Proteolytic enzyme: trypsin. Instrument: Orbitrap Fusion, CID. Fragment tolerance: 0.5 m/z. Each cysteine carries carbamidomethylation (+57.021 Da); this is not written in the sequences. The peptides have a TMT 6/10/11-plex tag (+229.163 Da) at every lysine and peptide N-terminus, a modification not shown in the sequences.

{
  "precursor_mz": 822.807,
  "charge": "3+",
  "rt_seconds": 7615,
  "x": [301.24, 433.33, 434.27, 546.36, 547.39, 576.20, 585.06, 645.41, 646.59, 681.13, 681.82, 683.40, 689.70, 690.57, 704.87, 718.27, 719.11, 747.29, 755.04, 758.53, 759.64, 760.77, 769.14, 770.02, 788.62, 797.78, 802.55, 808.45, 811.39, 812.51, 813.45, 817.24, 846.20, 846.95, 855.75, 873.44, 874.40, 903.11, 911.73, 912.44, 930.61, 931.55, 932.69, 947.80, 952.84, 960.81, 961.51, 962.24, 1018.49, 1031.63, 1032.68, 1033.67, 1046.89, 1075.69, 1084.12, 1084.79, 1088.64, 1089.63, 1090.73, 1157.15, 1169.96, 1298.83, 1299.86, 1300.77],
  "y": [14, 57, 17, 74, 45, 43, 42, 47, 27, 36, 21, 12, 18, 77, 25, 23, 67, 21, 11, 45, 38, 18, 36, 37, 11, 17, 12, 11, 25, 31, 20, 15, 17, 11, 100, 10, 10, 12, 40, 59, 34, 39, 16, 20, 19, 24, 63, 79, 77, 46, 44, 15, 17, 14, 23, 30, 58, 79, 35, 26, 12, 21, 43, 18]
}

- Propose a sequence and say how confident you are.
  APATIEFEPLHTGDLVIGK
Probability correct: 0.99

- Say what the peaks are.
  m/z 546.36: y3
m/z 961.51: b16^2
m/z 1088.64: b8
m/z 433.33: y2
m/z 645.41: y4
m/z 1031.63: y8
m/z 758.53: y5
m/z 585.06: y9^2
m/z 911.73: b15^2
m/z 769.14: b12^2
m/z 930.61: y7
m/z 812.51: b6
m/z 718.27: b11^2
m/z 1298.83: b10
m/z 813.45: b6 isotope
m/z 434.27: y2 isotope
m/z 797.78: b13^2
m/z 301.24: b1
m/z 683.40: b5
m/z 788.62: b13-H2O^2
m/z 873.44: y6

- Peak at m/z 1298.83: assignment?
  The ion at m/z 1298.83 is b10, corresponding to the first 10 residues (APATIEFEPL), charge 1+.

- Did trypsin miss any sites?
  No, none.

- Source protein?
  phenylalanine--tRNA ligase (PAPYR_881, A0ABQ8UT16), residues 158 to 176.

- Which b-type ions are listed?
  b1, b5, b6, b8, b10, b11, b12, b13, b15 and b16.